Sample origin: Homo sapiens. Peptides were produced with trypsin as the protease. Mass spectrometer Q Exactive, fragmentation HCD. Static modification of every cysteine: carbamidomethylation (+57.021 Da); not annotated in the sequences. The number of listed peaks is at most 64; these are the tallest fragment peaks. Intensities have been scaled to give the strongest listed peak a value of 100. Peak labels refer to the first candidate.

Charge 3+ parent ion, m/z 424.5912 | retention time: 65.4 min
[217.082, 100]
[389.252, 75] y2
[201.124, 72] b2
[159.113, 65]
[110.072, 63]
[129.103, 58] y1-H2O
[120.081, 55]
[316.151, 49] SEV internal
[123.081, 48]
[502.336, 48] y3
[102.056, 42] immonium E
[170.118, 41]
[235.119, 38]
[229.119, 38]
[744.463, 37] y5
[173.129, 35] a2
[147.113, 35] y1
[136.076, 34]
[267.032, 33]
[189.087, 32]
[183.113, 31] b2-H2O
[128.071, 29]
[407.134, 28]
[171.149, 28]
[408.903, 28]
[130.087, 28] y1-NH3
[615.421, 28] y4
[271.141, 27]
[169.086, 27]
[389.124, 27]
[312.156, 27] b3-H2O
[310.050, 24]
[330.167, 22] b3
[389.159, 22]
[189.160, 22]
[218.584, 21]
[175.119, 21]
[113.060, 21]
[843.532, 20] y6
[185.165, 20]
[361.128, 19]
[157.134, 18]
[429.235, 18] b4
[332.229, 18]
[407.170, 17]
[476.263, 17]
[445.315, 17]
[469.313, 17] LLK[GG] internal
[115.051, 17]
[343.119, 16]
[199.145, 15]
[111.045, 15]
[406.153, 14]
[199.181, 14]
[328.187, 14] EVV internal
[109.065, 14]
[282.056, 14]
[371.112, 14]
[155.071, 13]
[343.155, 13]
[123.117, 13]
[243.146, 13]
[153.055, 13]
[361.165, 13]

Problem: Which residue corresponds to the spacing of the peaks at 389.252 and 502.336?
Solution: A residue mass of 113.084, that of leucine or isoleucine (L/I), matches the observed gap of 113.084.

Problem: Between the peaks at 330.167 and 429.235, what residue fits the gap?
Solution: The interval measures 99.068 and matches valine (V), residue mass 99.068.

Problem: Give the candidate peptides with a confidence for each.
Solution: ISEVVELLK[GG]K
Probability correct: 0.99
Not ruled out: n/a

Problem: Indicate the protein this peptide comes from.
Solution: DNA mismatch repair protein Msh6 (MSH6, P52701), residues 805 to 814.

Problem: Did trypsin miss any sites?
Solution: No, none.

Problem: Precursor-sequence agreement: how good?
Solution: Expected m/z 424.5905; deviation +1.7 ppm.

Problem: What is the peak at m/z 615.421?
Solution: m/z 615.421, ion y4, the last 4 residues (LLKK), charge 1+.